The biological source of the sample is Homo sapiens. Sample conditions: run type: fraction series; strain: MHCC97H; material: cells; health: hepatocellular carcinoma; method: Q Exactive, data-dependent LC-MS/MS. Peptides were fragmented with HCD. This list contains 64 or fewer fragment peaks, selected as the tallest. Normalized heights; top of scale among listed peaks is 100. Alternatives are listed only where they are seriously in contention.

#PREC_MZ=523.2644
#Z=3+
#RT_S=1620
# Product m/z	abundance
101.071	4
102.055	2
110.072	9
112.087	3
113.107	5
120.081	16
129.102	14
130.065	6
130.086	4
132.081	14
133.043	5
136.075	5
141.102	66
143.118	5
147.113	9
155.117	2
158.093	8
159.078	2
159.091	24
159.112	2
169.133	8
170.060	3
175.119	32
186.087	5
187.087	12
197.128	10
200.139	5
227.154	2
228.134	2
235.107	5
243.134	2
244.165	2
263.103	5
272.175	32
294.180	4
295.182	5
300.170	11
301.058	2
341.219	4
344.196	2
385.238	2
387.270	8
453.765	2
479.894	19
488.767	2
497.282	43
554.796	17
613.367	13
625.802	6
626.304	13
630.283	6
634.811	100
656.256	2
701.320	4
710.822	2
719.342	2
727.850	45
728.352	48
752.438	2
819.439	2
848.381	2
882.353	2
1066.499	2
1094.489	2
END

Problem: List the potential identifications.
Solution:
* LWC[Carbamidomethyl]N[Deamidated]SHRPELVR: confident

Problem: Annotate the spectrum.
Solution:
ion	m/z
E immonium	102.055
H immonium	110.072
R-NH3 immonium	112.087
C(cam) immonium	133.043
y_1-NH3	158.093
W immonium	159.091
y_1	175.119
internal-EL	243.134
a_2	272.175
b_2	300.170
y_6^2+	385.238
y_3	387.270
y_7^2+	453.765
y_8-NH3^2+	488.767
y_8^2+	497.282
y_9^2+	554.796
y_5	613.367
y_10-H2O^2+	625.802
y_10-NH3^2+	626.304
y_10^2+	634.811
y_11-NH3^2+	719.342
y_11^2+	727.850
y_11^2+ isotope	728.352
y_6-NH3	752.438

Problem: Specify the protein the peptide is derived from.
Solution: Aldo-keto reductase family 1 member C1 (AKR1C1, Q04828), residues 85 to 96.

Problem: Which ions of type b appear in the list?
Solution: b2.

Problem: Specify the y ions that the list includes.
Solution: y1, y3, y5, y6, y7, y8, y9, y10 and y11.

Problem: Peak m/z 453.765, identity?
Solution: m/z 453.765 is assigned as y_7^2+, that is, the last 7 residues (HRPELVR), charge 2+.